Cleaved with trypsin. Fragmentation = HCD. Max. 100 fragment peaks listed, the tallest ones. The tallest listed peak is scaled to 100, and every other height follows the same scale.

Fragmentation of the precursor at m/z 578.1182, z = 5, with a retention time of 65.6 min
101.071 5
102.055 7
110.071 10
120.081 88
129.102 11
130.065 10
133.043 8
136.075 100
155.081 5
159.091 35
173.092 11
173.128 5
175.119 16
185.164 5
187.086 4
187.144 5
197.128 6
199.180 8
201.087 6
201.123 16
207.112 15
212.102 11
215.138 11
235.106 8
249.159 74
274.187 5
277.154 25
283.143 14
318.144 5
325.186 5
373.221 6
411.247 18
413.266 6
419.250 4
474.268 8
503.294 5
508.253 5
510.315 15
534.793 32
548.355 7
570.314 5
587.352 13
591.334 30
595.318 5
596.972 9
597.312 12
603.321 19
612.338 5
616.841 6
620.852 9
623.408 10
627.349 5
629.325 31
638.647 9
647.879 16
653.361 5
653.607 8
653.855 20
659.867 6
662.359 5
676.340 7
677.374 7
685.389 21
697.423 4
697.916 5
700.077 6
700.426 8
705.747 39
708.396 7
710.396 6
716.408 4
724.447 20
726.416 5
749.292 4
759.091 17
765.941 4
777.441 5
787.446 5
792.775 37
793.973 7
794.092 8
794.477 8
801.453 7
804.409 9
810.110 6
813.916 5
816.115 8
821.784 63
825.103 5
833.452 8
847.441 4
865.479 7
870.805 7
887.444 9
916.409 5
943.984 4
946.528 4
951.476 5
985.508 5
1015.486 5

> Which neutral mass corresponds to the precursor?
2885.555 Da, which is the difference m/z − 1.00728 multiplied by 5.

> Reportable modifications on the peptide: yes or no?
Yes, specifically carbamidomethylation on C6.

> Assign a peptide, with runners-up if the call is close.
LYFSTC[Carbamidomethyl]PFRQPLARPNTLTLVHVR (confident, 99%)

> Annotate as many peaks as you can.
101.071,Imm-Q
110.071,Imm-H
120.081,Imm-F
133.043,Imm-C(cam)
136.075,Imm-Y
175.119,y1
187.144,internal-TL-CO
197.128,internal-TL-H2O
207.112,internal-FS-CO
212.102,internal-PN
215.138,internal-TL
235.106,internal-FS
249.159,a2
274.187,y2
277.154,b2
411.247,y3
510.315,y4
705.747,y18^3
724.447,y6
759.091,y19^3
792.775,y20^3
793.973,y14^2
794.477,y14^2 iso1
821.784,y21^3
870.805,y22^3

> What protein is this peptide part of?
Nuclear pore complex protein Nup155 (NUP155, O75694), residues 368 to 391.

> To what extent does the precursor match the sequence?
Computed m/z 578.1170, giving +2.1 ppm error.